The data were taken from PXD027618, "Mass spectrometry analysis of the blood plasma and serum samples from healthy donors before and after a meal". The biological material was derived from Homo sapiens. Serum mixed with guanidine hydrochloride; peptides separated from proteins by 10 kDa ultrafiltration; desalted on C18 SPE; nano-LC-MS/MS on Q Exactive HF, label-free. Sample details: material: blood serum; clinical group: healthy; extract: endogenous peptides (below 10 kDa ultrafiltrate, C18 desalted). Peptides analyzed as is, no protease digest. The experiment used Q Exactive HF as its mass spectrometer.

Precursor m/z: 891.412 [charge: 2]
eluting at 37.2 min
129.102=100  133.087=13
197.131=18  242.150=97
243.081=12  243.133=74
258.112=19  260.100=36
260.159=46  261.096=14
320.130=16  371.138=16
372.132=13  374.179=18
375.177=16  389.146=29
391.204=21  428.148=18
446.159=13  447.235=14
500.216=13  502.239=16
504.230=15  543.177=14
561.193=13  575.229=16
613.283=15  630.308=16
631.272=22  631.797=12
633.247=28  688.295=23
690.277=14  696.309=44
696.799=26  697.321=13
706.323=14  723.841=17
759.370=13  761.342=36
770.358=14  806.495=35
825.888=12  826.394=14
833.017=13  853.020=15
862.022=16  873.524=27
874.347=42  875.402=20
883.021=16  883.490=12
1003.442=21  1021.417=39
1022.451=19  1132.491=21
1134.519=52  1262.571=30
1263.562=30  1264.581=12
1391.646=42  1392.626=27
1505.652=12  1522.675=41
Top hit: MKDEEKMEIQEMQL (prob. 75%); MKDEEKMELQEMQL (prob. 25%)
Mass alone cannot separate the I and L versions.
Observed mass: 1780.809 Da
Fragment assignments (top candidate): 260.159: y2, 391.204: y3, 825.888: y13^2, 375.177: b3, 633.247: b5, 761.342: b6, 1021.417: b8, 1134.519: b9, 1262.571: b10, 631.797: b10^2, 1391.646: b11, 696.309: b11^2, 1522.675: b12, 242.150: y2-18, 243.133: y2-17, 374.179: y3-17, 502.239: y4-18, 631.272: y5-17, 1003.442: b8-18, 1505.652: b12-17, 371.138: int QEM-18, 389.146: int QEM, 826.394: y13^2 M+1